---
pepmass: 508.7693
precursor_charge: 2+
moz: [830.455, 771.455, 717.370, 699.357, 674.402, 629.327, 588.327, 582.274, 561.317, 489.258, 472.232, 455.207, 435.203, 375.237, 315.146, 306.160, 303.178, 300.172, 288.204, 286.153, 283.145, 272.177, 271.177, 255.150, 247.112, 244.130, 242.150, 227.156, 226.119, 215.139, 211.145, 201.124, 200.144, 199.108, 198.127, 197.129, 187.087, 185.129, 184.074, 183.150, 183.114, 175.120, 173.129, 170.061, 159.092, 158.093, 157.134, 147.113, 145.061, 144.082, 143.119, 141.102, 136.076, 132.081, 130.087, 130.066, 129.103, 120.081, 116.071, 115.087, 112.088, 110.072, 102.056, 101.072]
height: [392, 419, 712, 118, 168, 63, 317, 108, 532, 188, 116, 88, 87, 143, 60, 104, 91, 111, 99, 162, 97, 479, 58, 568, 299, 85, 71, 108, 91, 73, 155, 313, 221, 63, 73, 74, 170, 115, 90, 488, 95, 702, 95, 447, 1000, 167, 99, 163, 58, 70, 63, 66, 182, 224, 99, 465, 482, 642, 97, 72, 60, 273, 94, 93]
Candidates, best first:
1) WLEVWQR: 0.99
PTMs: none | Monoisotopic mass: 1015.5240 Da | Matched intensity: 35% | Cleavages seen: 6 of 6 | Source protein: RNA helicase (NCU05802, Q7S5P1) | Measured neutral mass: 1015.524 Da | Order not shown by the fragments: none
Ion assignments: imm W (159.092), y5 (717.370), y1 (175.120), a2 (272.177), y6 (830.455), y4 (588.327), y3 (489.258), y1-NH3 (158.093), y2-NH3 (286.153), y5-H2O (699.357), y3-NH3 (472.232), b2 (300.172), imm E (102.056), imm Q (101.072), y2 (303.178), imm R-NH3 (112.088)

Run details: The material is from Neurospora crassa. The sample: strain: FGSC 2489; genotype: wild type; medium: Vogel's salts, pre-grown on 2% sucrose; treatment: D-xylose; dose: 2 mM; time: 2 minute. The proteins underwent trypsin digestion. The experiment used Q Exactive as its mass spectrometer.